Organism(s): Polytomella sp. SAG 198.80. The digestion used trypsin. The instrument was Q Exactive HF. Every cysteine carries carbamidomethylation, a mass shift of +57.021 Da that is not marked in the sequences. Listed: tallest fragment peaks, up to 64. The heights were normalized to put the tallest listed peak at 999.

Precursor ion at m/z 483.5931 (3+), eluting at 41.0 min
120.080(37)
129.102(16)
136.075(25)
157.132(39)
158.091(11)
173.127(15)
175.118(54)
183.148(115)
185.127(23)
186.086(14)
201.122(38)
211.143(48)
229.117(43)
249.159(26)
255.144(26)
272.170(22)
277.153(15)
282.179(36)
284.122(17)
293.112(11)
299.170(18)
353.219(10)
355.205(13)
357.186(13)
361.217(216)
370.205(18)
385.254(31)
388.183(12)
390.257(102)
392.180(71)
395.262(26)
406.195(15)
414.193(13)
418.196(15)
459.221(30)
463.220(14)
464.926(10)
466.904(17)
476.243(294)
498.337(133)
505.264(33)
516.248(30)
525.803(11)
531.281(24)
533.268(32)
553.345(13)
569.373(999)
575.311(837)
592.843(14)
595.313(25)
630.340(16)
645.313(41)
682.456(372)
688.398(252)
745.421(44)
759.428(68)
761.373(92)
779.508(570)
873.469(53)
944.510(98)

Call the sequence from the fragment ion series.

Neutral precursor mass: 1447.757 Da, from m/z 483.5931 at charge 3+.

Beginning at water plus a proton (19.018), read the y ions from the C-terminus:
y1 175.118: +156.100 = R
y(n) 361.217: +186.099 = a gap, perhaps W, or S + V
y(n) 476.243: +115.026 = D
y(n) 575.311: +99.068 = V
y(n) 688.398: +113.087 = L/I
y(n) 759.428: +71.030 = A
y(n) 873.469: +114.041 = N
y(n) 944.510: +71.041 = A
From the last y ion up to MH+: 504.25 = unidentified residues

Stepping through the b ions from the N-terminus, beginning from a proton (1.007):
b2 229.117: +228.110 = a gap, perhaps D + L/I, or E + V, or M + P
b3 392.180: +163.063 = Y
b4 505.264: +113.084 = L/I
b(n) 761.373: +256.109 = tentatively Q + Q

Result: [gap 228.110]YLANALVD[gap 186.099]R, incomplete where a mass is shown. Each L may be isoleucine.

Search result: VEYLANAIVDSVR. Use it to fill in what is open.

VE accounts for the 228.110 gap (calc. 228.111).
SV accounts for the 186.099 gap (calc. 186.100).
Peptide mass: 1447.767 Da (calculated).

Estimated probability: 0.99
Peak assignments:
y1 175.118
y3 361.217
y4 476.243
y5 575.311
y6 688.398
y7 759.428
y8 873.469
y9 944.510
b2 229.117
b3 392.180
b4 505.264
b7 761.373
y1-NH3 158.091
y4-NH3 459.221
a2 201.122
internal-LA-CO 157.132
internal-LA 185.127
internal-AN 186.086
internal-YL-CO 249.159
internal-YL 277.153
internal-EY 293.112
internal-LAN 299.170
internal-LANA 370.205
internal-EYL-H2O 388.183
internal-EYL 406.195
imm(Y) 136.075